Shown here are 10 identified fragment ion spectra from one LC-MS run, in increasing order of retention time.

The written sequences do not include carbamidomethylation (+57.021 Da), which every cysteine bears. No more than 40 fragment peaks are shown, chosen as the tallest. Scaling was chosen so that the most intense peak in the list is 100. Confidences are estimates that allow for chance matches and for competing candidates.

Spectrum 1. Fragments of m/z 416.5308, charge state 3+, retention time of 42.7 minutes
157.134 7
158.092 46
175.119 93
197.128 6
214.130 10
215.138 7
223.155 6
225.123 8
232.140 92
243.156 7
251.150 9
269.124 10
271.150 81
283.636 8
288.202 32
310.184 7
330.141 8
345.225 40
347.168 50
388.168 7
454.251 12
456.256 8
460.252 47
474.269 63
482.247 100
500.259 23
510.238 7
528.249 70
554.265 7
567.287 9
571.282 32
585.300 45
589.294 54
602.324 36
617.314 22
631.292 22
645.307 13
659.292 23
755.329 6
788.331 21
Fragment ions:
mz,ion
175.119,y1
232.140,y2
528.249,b5
589.294,y5
347.168,y3
460.252,y4
158.092,y1-NH3
571.282,y5-H2O
659.292,b6
500.259,a5
788.331,b7
214.130,y2-H2O
269.124,b2-NH3
330.141,y3-NH3
510.238,b5-H2O
Suggested sequence: ERANGMELDGR
Probability correct: 0.99
Mass error: -1.5 ppm; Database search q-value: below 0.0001

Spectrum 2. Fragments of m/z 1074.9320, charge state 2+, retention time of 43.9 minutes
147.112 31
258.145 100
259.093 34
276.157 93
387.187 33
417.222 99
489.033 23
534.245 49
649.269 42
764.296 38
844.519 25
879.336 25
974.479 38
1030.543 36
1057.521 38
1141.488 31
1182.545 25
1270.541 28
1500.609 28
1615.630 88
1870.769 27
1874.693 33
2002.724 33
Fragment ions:
mz,ion
258.145,y2-H2O
276.157,y2
1615.630,b13
534.245,y4
649.269,y5
764.296,y6
259.093,int(EE)
387.187,y3-H2O
2002.724,b16
1141.488,b9
147.112,y1
1500.609,b12
1270.541,b10
879.336,y7
Suggested sequence: LPREEEEEEEDDDEEEK
Probability correct: 0.90
Mass error: -0.4 ppm; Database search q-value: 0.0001

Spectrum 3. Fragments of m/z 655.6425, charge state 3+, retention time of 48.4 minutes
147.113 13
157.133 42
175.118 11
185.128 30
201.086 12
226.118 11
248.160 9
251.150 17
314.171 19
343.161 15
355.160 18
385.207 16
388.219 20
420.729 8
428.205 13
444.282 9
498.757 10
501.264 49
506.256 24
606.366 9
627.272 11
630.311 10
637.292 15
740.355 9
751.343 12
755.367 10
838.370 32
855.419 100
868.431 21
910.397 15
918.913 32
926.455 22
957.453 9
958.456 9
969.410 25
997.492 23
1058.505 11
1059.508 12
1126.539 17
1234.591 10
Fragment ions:
mz,ion
918.913,y16^2
838.370,y8
969.410,y9
506.256,y5
910.397,y16-NH3^2
637.292,y6
147.113,y1
751.343,y7
627.272,int(PDREE)
755.367,b6
498.757,b8^2
740.355,int(PDREEI)
248.160,y2
Suggested sequence: KPDREEIQMSNMGSNTK
Probability correct: 0.99
Mass error: -1.8 ppm; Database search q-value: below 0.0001

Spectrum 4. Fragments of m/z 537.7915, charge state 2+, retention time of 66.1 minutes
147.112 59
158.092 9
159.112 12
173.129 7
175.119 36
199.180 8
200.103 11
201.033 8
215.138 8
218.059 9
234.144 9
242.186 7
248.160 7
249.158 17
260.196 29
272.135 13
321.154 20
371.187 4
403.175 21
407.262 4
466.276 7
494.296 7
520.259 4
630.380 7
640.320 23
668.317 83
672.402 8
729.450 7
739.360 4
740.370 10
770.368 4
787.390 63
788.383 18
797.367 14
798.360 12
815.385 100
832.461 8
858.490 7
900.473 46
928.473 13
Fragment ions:
mz,ion
815.385,b7
668.317,b6
787.390,a7
147.112,y1
900.473,a8
260.196,y2
640.320,a6
403.175,b3
797.367,b7-H2O
272.135,b2
928.473,b8
798.360,b7-NH3
672.402,y6
242.186,y2-H2O
407.262,y3
Suggested sequence: RDMPPAFIK
Probability correct: 0.99
Mass error: -0.7 ppm; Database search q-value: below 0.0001

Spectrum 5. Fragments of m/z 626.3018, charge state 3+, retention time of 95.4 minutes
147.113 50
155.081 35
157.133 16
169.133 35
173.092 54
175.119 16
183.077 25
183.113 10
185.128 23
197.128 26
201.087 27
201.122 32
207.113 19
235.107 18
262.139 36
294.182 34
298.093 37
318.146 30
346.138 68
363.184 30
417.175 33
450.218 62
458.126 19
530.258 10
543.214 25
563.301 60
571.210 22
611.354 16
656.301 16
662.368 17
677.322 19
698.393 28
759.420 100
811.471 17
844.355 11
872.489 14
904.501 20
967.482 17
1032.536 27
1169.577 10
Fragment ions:
mz,ion
759.420,y7
346.138,b3-H2O
450.218,y4
563.301,y5
173.092,a2
147.113,y1
298.093,int(CH)
262.139,y2
169.133,int(PV-CO)
417.175,b4-H2O
201.122,int(LS)
363.184,y3
1032.536,y9
201.087,b2
197.128,int(PV)
183.077,b2-H2O
185.128,int(AL)
571.210,int(LCHC)
458.126,int(CHC)
207.113,int(AY-CO)
235.107,int(AY)
662.368,y6
656.301,y11-H2O^2
157.133,int(AL-CO)
183.113,int(LS-H2O)
530.258,b5-H2O
Suggested sequence: EAYALCHCLPVLSTDK
Probability correct: 0.99
Mass error: -1.2 ppm; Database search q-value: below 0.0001

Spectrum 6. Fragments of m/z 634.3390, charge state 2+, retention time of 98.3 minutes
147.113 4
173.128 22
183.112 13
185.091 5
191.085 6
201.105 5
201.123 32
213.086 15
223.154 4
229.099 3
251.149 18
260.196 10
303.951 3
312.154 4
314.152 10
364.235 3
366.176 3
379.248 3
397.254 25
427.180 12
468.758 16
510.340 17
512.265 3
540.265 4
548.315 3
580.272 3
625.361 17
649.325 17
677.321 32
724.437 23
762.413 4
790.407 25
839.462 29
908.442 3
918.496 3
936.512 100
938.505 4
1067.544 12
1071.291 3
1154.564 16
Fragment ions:
mz,ion
936.512,y8
677.321,int(PDVDLH)
201.123,b2
839.462,y7
397.254,y3
724.437,y6
173.128,a2
251.149,int(LH)
625.361,y5
510.340,y4
468.758,y8^2
213.086,int(PD)
183.112,b2-H2O
1067.544,y9
427.180,int(PDVD)
260.196,y2
314.152,b3-H2O
201.105,int(MP-CO)
185.091,int(PD-CO)
540.265,int(PDVDL)
312.154,int(PDV)
147.113,y1
223.154,int(LH-CO)
364.235,int(LHL)
229.099,int(MP)
918.496,y8-H2O
366.176,int(DLH)
Suggested sequence: ISMPDVDLHLK
Probability correct: 0.99
Mass error: -0.6 ppm; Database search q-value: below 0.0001

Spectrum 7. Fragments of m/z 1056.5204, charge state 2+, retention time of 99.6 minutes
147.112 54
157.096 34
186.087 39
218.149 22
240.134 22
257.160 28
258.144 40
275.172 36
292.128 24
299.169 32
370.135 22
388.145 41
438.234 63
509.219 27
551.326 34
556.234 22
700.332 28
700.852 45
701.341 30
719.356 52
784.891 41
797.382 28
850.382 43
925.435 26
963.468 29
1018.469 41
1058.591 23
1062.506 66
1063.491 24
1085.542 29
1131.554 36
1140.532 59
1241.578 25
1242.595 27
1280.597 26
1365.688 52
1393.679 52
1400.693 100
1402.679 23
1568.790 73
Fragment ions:
mz,ion
147.112,y1
1365.688,a12
719.356,y6
1393.679,b12
509.219,y4
1280.597,b11
218.149,y2
Suggested sequence: IDRYTQQGFGNLPICMAK
Probability correct: 0.90
Mass error: -1.4 ppm; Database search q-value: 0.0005

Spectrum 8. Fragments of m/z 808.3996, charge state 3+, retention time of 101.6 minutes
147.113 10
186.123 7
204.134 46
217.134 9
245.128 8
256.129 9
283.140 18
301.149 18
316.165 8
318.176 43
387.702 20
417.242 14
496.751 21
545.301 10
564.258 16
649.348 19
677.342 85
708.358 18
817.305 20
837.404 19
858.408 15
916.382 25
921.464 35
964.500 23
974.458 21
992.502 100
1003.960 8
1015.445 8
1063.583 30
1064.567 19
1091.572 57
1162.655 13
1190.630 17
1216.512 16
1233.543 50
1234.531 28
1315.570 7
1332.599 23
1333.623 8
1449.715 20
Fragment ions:
mz,ion
992.502,b8
677.342,b5
1091.572,b9
1233.543,y11
204.134,y2
318.176,y3
921.464,b7
1332.599,y12
964.500,a8
496.751,b8^2
974.458,y8
387.702,b6^2
1449.715,b13
649.348,a5
837.404,y7
708.358,y6
301.149,y3-NH3
1190.630,b10
564.258,b4
1216.512,y11-NH3
858.408,b15^2
417.242,y4
147.113,y1
545.301,y5
217.134,int(MI-CO)
245.128,int(MI)
316.165,int(PFA)
1003.960,b17^2
186.123,y2-H2O
1315.570,y12-NH3
Suggested sequence: FREMIPFAVVGSDHEYQVNGK
Probability correct: 0.99
Mass error: +1.2 ppm; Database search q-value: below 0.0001

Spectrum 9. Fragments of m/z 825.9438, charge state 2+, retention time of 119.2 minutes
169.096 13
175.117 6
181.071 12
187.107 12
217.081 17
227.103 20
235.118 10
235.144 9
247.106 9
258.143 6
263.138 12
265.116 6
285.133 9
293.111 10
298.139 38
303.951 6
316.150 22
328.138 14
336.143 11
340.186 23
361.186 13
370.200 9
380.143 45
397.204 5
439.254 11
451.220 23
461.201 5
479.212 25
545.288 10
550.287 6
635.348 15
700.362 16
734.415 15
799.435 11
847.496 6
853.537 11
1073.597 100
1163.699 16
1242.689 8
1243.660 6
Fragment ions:
mz,ion
1073.597,y9
380.143,int(SEY)
298.139,b3-H2O
479.212,b4
340.186,int(PEI)
451.220,a4
316.150,b3
227.103,int(PE)
217.081,int(SE)
700.362,int(PEIVNF)
635.348,y5
734.415,y6
169.096,b2-H2O
361.186,int(VNF)
187.107,b2
263.138,int(YV)
439.254,int(VPEI)
293.111,int(EY)
235.144,int(YV-CO)
265.116,int(EY-CO)
258.143,y2-NH3
847.496,y7
461.201,b4-H2O
Suggested sequence: VSEYVPEIVNFVQK
Probability correct: 0.99
Mass error: +4.0 ppm; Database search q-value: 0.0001

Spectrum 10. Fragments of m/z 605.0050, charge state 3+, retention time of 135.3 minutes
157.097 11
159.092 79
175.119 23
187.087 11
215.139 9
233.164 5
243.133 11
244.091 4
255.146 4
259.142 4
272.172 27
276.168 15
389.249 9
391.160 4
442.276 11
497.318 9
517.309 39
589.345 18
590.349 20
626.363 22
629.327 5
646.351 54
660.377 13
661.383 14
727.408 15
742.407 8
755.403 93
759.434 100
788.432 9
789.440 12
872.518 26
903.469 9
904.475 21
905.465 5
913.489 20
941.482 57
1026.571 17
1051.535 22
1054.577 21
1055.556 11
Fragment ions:
mz,ion
759.434,y6
755.403,b6
159.092,immonium W
941.482,b7
646.351,y5
517.309,y4
872.518,y7
175.119,y1
626.363,b5
913.489,a7
727.408,a6
276.168,y2
243.133,int(LE)
497.318,b4
389.249,y3
215.139,int(LT)
742.407,y6-NH3
629.327,y5-NH3
259.142,y2-NH3
Suggested sequence: RLNLEEWILEQLTR
Probability correct: 0.99
Mass error: +2.1 ppm; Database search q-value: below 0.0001

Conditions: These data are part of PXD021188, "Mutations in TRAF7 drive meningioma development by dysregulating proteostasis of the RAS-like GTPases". Organism of origin: Homo sapiens. Tryptic digests of meningeal cells; about 3 µg peptides on an Ultimate 3000 RSLCnano with in-house C18 column and 140 min gradient, coupled to a Q Exactive HF; data-dependent top-16 acquisition, positive mode, HCD. The sample: material: primary meningeal cells; extract: tryptic digest, total proteome. Proteins were subjected to digestion with trypsin. What were the spectra measured on? Q Exactive HF.